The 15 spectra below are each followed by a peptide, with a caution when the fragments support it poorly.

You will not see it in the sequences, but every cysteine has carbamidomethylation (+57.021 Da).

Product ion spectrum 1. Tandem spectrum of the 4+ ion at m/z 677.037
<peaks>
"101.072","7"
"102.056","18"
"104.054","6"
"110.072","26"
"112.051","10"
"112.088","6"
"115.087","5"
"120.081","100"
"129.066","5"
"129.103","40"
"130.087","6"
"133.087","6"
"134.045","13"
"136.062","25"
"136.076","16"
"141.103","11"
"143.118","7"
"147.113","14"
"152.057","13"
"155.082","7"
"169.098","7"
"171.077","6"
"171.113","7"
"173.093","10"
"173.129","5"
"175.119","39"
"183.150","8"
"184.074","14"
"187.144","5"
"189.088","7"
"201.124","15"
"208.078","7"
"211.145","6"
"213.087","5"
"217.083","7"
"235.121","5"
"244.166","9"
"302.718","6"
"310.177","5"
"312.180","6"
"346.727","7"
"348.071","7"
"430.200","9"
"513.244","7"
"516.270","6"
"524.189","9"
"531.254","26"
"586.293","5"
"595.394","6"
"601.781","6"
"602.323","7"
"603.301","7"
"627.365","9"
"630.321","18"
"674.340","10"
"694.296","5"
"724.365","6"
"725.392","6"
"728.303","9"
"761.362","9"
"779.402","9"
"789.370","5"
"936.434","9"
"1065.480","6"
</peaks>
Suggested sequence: unknown

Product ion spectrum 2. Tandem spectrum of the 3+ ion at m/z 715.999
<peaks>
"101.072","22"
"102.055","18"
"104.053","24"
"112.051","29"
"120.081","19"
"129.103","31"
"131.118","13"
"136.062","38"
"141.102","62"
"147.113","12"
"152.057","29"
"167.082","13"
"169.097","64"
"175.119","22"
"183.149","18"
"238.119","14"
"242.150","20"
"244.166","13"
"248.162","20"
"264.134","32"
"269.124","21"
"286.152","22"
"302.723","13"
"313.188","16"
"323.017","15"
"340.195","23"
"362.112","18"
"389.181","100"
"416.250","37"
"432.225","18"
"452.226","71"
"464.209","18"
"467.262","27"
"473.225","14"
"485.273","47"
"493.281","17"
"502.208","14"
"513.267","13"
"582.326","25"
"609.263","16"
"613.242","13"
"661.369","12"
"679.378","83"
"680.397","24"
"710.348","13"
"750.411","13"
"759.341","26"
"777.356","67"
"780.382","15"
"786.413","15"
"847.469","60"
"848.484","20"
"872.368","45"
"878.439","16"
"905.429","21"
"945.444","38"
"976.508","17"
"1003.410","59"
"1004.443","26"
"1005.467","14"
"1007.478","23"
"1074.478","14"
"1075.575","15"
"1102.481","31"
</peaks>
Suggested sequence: ERPS[Phospho]PPAGMVVPAPPS[Phospho]PATK, probability 0.99
Monoisotopic mass: 2144.9731 Da
Matched intensity: 63%
What each peak is: 102.06 (a1) | 104.05 (imm(M)) | 129.10 (y1-H2O) | 141.10 (internal-PA-CO) | 147.11 (y1) | 169.10 (internal-PA) | 248.16 (y2) | 269.12 (b2-NH3) | 286.15 (b2) | 340.20 (y7-H3PO4^2+) | 362.11 (internal-PS[Phospho]P) | 389.18 (y7^2+) | 416.25 (y4) | 452.23 (b4-H3PO4) | 473.23 (y9^2+) | 485.27 (y5-H3PO4) | 502.21 (b9^2+) | 582.33 (y6-H3PO4) | 679.38 (y7-H3PO4) | 750.41 (y8-H3PO4) | 759.34 (y7-H2O) | 777.36 (y7) | 847.47 (y9-H3PO4) | 848.48 (y9-H3PO4 iso1) | 872.37 (b8) | 905.43 (b9-H3PO4) | 945.44 (y9) | 1003.41 (b9) | 1074.48 (a10) | 1102.48 (b10)

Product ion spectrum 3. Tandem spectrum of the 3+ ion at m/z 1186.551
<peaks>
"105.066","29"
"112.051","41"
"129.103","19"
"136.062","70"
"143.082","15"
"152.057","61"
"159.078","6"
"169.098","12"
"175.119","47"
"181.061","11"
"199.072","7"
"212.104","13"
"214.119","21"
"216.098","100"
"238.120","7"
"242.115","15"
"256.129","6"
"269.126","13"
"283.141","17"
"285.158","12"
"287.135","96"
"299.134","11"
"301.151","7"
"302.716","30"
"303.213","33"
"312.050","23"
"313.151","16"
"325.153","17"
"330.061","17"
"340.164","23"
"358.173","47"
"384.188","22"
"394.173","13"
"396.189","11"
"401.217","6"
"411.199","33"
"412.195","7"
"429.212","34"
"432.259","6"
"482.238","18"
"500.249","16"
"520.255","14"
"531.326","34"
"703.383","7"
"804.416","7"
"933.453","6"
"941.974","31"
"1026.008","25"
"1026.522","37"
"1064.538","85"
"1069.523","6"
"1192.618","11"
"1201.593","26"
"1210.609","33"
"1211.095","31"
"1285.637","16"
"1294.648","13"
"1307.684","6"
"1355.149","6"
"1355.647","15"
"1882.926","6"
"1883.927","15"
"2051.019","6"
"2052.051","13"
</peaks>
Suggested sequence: no reliable match

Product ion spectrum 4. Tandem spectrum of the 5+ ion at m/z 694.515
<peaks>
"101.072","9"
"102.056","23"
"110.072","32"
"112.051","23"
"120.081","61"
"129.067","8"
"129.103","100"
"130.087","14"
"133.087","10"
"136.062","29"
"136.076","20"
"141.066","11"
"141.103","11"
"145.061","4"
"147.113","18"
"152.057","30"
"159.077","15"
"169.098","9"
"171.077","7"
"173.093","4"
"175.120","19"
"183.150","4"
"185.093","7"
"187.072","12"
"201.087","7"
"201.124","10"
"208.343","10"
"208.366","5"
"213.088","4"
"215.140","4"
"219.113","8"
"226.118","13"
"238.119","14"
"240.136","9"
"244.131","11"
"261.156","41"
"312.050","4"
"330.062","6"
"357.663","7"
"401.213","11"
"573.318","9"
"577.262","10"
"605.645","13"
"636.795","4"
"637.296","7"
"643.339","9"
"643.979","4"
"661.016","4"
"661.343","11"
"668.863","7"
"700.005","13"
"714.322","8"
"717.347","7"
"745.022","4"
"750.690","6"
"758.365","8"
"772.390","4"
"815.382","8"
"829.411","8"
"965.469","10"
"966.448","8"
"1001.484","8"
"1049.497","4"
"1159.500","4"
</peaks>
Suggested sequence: unidentified

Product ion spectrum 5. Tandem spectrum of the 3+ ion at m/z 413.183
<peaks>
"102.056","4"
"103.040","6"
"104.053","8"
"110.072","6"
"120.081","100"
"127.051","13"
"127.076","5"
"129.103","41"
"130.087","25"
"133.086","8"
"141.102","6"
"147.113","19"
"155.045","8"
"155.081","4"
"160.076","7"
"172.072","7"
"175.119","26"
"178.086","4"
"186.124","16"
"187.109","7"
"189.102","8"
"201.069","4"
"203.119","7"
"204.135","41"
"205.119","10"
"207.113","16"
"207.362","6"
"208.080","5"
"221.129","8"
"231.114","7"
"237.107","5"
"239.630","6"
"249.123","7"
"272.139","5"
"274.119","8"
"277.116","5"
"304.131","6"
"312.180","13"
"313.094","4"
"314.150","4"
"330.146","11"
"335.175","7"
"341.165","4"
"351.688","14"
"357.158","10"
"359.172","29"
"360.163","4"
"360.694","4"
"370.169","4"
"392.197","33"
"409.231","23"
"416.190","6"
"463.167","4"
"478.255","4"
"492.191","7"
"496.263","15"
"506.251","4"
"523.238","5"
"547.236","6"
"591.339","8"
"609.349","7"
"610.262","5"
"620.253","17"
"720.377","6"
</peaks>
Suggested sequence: GNTFEIS[Phospho]PHR, probability 0.55; alternatively GNT[Phospho]FEISPHR, probability 0.45
Positional isomers that this scan does not fully resolve.
What each peak is (first sequence): 102.06 (imm(E)) | 110.07 (imm(H)) | 120.08 (imm(F)) | 155.05 (b2-NH3) | 172.07 (b2) | 175.12 (y1) | 205.12 (y3^2+) | 239.63 (y4-H3PO4^2+) | 312.18 (y2) | 360.69 (y6-H3PO4^2+) | 409.23 (y3) | 478.26 (y4-H3PO4) | 591.34 (y5-H3PO4) | 720.38 (y6-H3PO4)

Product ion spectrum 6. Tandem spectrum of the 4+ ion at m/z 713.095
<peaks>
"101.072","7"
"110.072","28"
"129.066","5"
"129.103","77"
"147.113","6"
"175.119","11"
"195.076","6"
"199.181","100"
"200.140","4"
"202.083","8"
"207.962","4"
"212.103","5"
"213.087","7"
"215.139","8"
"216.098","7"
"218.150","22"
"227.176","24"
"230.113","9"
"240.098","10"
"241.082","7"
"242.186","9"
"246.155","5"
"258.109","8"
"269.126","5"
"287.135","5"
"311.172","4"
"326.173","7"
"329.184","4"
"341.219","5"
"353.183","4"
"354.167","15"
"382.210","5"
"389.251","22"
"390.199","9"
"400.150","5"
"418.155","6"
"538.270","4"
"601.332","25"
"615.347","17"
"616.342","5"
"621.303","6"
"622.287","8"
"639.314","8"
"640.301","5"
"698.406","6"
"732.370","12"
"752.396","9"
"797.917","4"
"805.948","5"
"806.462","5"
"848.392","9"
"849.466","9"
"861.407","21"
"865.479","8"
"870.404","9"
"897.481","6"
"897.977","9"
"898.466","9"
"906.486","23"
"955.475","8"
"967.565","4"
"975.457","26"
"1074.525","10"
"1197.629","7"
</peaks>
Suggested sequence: not identified

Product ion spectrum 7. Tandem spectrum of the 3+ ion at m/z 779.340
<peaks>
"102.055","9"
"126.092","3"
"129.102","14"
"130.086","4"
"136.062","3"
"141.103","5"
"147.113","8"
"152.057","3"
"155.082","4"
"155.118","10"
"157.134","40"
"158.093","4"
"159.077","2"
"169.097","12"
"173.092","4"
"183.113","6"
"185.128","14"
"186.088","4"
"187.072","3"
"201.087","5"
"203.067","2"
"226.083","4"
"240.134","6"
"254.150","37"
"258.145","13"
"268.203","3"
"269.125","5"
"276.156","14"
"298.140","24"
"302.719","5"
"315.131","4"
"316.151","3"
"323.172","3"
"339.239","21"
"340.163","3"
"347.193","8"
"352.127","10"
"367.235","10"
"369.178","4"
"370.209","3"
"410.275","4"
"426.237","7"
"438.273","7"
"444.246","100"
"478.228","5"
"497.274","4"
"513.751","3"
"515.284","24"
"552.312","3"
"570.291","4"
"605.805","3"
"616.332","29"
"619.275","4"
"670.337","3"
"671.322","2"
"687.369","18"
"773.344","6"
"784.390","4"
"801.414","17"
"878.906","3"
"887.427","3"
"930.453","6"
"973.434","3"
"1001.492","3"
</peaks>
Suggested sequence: ALS[Phospho]LASTKGGSS[Phospho]DAENATAPAEK, probability 0.40; alternatively ALS[Phospho]LASTKGGS[Phospho]SDAENATAPAEK, probability 0.30; alternatively ALS[Phospho]LAS[Phospho]TKGGSSDAENATAPAEK, probability 0.15; alternatively ALS[Phospho]LAST[Phospho]KGGSSDAENATAPAEK, probability 0.10
Positional isomers that this scan does not fully resolve.
What each peak is (first sequence): 102.06 (imm(E)) | 129.10 (y1-H2O) | 130.09 (y1-NH3) | 141.10 (internal-AP-CO) | 147.11 (y1) | 155.08 (internal-AT-H2O) | 157.13 (a2) | 158.09 (internal-NA-CO) | 159.08 (internal-AS) | 169.10 (internal-AP) | 173.09 (internal-AT) | 185.13 (b2) | 186.09 (internal-NA) | 187.07 (internal-DA) | 201.09 (internal-AE) | 240.13 (internal-APA) | 254.15 (b3-H3PO4) | 258.15 (y5^2+) | 276.16 (y2) | 298.14 (internal-PAE) | 315.13 (internal-AEN) | 347.19 (y3) | 352.13 (b3) | 367.24 (b4-H3PO4) | 369.18 (internal-APAE) | 426.24 (y4-H2O) | 438.27 (b5-H3PO4) | 444.25 (y4) | 497.27 (y5-H2O) | 515.28 (y5) | 616.33 (y6) | 619.28 (b13-H3PO4^2+) | 670.34 (y7-NH3) | 687.37 (y7) | 773.34 (precursor-H2O^3+) | 784.39 (y8-NH3) | 801.41 (y8) | 930.45 (y9) | 1001.49 (y10)

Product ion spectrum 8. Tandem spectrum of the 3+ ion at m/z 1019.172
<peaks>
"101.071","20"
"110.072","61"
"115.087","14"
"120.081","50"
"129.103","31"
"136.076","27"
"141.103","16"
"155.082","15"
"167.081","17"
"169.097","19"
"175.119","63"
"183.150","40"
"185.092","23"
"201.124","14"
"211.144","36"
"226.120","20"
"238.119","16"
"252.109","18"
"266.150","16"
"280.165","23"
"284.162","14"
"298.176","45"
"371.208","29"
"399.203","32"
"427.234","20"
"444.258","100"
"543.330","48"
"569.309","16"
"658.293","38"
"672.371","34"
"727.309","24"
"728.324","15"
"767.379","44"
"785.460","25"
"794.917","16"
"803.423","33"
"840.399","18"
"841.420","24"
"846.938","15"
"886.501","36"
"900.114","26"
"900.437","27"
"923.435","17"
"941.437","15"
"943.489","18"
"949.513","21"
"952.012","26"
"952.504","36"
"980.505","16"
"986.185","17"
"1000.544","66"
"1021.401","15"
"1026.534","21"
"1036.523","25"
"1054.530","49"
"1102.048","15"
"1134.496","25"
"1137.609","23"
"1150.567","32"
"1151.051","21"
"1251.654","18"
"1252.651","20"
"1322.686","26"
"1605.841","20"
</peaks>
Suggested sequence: no reliable match

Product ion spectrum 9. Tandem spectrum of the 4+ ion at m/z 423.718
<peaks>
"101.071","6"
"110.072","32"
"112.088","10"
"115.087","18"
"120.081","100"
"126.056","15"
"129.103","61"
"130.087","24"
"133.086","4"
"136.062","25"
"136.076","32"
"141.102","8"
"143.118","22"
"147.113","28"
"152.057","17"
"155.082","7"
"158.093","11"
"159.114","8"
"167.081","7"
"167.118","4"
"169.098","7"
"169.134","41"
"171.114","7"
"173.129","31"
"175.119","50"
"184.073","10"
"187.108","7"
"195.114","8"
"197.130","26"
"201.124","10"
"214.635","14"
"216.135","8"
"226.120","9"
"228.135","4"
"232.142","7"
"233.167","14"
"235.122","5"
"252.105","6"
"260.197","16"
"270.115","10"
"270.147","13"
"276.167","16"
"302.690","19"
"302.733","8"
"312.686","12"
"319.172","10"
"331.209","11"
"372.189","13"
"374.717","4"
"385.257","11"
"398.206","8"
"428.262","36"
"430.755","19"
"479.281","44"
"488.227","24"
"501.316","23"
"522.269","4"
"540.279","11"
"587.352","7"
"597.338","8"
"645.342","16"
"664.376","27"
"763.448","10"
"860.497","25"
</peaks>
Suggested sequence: SKSS[Phospho]PAPPPVYPTKR, probability 0.75; alternatively SKS[Phospho]SPAPPPVYPTKR, probability 0.20
Positional isomers that this scan does not fully resolve.
What each peak is (first sequence): 112.09 (imm(R-NH3)) | 136.08 (imm(Y)) | 158.09 (y1-NH3) | 175.12 (y1) | 216.14 (b2) | 235.12 (b5-H3PO4^2+) | 319.17 (b7-H3PO4^2+) | 372.19 (b4-H3PO4) | 430.76 (y7^2+) | 479.28 (y8^2+) | 501.32 (y4) | 540.28 (b6-H3PO4) | 664.38 (y5) | 763.45 (y6) | 860.50 (y7)

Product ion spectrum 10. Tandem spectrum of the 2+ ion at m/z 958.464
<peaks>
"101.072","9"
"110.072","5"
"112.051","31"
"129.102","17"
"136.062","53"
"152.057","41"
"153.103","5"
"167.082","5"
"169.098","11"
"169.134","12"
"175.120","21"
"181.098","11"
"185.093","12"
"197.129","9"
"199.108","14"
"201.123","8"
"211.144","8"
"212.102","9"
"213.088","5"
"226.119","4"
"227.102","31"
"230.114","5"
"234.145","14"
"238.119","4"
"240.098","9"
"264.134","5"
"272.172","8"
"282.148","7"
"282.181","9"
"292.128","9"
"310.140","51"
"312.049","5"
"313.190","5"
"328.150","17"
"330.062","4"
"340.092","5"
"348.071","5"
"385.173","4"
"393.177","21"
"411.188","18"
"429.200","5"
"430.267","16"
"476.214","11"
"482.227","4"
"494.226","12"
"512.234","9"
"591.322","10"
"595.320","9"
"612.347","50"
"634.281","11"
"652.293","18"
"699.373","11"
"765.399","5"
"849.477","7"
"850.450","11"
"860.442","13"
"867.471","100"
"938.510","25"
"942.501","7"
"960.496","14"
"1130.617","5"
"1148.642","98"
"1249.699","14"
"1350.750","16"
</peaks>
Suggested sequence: AST[Phospho]PETTPLAPASPPATAR, probability 0.70; alternatively AS[Phospho]TPETTPLAPASPPATAR, probability 0.25
Positional isomers that this scan does not fully resolve.
What each peak is (first sequence): 175.12 (y1) | 264.13 (internal-SPP-H2O) | 282.15 (internal-SPP) | 282.18 (internal-PLA) | 310.14 (internal-PET-H2O) | 328.15 (internal-PET) | 340.09 (b3) | 429.20 (internal-PETT) | 595.32 (y6-NH3) | 612.35 (y6) | 699.37 (y7) | 850.45 (y9-NH3) | 867.47 (y9) | 938.51 (y10) | 1130.62 (y12-H2O) | 1148.64 (y12) | 1249.70 (y13) | 1350.75 (y14)

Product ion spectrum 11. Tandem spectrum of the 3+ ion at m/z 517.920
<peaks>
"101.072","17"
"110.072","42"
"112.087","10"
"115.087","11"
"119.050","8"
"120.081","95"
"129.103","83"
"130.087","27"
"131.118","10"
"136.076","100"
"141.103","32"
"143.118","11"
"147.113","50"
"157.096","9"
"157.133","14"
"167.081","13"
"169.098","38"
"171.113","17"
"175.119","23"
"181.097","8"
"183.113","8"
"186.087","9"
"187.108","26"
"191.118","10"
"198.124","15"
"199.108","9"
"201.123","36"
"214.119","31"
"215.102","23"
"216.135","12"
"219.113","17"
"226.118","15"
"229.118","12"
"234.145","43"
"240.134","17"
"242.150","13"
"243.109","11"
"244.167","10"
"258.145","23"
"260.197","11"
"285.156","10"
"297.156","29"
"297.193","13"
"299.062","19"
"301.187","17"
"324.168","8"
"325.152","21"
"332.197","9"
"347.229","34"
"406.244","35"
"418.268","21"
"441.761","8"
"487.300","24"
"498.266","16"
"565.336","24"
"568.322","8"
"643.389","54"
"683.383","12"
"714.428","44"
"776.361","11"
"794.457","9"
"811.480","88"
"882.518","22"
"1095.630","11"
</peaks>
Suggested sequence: S[Phospho]NSKVYDIFALSK, probability 0.50; alternatively SNS[Phospho]KVYDIFALSK, probability 0.45
Positional isomers that this scan does not fully resolve.
What each peak is (first sequence): 120.08 (imm(F)) | 129.10 (y1-H2O) | 130.09 (y1-NH3) | 136.08 (imm(Y)) | 147.11 (y1) | 201.12 (y4-NH3^2+) | 216.14 (y2-H2O) | 234.15 (y2) | 332.20 (internal-IFA) | 347.23 (y3) | 418.27 (y4) | 498.27 (b5-H3PO4) | 565.34 (y5) | 776.36 (b7-H3PO4)

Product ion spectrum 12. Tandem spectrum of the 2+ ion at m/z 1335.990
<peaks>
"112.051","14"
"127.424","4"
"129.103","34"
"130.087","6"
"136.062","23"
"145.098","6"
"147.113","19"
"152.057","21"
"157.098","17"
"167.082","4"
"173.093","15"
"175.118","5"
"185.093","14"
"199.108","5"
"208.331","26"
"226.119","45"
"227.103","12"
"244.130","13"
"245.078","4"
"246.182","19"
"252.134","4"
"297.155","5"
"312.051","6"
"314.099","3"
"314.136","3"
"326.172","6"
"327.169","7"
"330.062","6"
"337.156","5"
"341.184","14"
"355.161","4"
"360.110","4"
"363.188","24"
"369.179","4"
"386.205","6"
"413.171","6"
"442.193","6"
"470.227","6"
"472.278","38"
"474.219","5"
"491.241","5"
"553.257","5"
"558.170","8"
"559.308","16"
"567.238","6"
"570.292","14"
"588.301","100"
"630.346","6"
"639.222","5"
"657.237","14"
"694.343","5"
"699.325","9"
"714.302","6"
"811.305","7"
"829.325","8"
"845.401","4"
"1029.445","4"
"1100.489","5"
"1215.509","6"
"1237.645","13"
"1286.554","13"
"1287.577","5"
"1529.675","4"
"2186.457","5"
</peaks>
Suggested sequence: unidentified

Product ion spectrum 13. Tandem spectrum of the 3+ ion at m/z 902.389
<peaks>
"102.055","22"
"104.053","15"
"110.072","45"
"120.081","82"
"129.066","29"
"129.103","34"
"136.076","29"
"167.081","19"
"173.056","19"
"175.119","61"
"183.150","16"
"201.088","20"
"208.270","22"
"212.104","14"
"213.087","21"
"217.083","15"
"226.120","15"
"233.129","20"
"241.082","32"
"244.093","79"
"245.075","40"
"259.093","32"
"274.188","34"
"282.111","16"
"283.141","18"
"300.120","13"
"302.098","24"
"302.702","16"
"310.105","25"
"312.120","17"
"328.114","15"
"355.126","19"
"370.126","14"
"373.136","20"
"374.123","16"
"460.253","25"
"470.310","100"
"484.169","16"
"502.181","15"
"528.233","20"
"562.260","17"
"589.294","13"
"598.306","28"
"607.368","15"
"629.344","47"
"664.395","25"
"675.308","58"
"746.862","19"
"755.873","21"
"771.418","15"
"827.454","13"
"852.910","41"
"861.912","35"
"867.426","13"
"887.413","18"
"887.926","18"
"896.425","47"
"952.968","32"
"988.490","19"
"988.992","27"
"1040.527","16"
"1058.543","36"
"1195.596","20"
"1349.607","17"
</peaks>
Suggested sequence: unidentified

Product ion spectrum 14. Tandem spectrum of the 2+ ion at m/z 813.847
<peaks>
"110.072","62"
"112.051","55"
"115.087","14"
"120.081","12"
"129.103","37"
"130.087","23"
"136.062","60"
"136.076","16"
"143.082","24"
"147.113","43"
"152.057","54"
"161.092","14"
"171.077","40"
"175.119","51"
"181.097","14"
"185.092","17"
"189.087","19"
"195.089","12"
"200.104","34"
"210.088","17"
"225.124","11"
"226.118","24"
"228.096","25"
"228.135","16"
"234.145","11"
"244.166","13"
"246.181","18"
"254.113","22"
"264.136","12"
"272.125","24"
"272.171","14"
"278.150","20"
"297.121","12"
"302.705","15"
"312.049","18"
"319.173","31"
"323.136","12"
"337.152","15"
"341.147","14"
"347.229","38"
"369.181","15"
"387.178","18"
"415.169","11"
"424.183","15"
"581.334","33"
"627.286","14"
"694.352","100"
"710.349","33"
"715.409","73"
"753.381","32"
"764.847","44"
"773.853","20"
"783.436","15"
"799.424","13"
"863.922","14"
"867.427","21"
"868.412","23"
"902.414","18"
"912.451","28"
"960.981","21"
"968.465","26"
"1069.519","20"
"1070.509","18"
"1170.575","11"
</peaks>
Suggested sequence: TST[Phospho]STTTNGDSFTVK, probability 0.30; alternatively TSTS[Phospho]TTTNGDSFTVK, probability 0.30; alternatively TS[Phospho]TSTTTNGDSFTVK, probability 0.25; alternatively T[Phospho]STSTTTNGDSFTVK, probability 0.10
Positional isomers that this scan does not fully resolve.
What each peak is (first sequence): 120.08 (imm(F)) | 129.10 (y1-H2O) | 130.09 (y1-NH3) | 147.11 (y1) | 161.09 (a2) | 171.08 (b2-H2O) | 189.09 (b2) | 246.18 (y2) | 272.13 (b3-H3PO4) | 347.23 (y3) | 581.33 (y5) | 753.38 (y7) | 764.85 (precursor-H3PO4^2+) | 867.43 (y8) | 968.47 (y9) | 1069.52 (y10) | 1070.51 (y10 iso1) | 1170.58 (y11)

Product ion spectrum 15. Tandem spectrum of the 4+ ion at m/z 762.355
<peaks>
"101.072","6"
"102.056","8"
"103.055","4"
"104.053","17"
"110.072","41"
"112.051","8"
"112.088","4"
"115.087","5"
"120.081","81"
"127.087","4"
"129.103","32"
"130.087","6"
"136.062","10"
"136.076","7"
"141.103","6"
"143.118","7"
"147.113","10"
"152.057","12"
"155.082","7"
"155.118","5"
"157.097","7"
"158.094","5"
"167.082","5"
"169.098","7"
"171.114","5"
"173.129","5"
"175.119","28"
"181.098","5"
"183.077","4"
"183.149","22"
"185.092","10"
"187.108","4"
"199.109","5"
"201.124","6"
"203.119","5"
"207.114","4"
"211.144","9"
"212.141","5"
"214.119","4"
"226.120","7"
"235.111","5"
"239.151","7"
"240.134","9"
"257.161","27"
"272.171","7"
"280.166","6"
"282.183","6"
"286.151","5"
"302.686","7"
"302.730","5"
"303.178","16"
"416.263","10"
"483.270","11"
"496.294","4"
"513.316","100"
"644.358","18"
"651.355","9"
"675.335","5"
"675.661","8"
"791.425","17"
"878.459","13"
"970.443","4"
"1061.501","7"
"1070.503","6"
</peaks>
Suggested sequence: no peptide assigned

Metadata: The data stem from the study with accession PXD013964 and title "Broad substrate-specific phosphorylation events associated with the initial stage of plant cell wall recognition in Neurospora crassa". Species sampled: Neurospora crassa. The measurements were made on Q Exactive.